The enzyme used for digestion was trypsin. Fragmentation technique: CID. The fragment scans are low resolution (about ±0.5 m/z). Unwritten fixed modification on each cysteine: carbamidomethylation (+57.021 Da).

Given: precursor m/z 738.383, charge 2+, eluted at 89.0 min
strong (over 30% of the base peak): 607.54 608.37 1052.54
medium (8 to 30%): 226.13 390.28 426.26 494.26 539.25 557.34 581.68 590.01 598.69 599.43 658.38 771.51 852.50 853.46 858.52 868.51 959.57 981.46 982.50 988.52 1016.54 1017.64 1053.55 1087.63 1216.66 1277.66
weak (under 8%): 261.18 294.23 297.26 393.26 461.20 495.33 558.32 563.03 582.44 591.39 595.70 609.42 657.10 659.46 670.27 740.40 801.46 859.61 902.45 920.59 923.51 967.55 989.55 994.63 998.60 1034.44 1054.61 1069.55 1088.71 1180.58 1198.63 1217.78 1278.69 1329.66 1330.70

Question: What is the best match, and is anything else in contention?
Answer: VVPQAELMNTVM[Oxidation]K
Est. probability: 99%

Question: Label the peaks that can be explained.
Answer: y2 = 294.23; y3 = 393.26; y4 = 494.26; b5 = 495.33; y5 = 608.37; y5 M+1 = 609.42; y7 = 852.50; y7 M+1 = 853.46; b8 = 868.51; y8 = 981.46; y9-H2O = 1034.44; y9 = 1052.54; y9 M+1 = 1053.55; y10 = 1180.58; y11 = 1277.66; y11 M+1 = 1278.69; b12 = 1329.66; b12 M+1 = 1330.70

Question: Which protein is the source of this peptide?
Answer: Enoyl-CoA hydratase (AZI85_16260, A0A150WU36, Bdellovibrio bacteriovorus), residues 188 to 200; number of other genes with the same peptide: 1.

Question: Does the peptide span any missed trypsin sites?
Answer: No site was missed.

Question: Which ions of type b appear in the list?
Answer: b5, b8 and b12.

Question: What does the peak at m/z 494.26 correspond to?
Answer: Ion y4 is the peak at m/z 494.26: the last 4 residues (TVMK), charge 1+.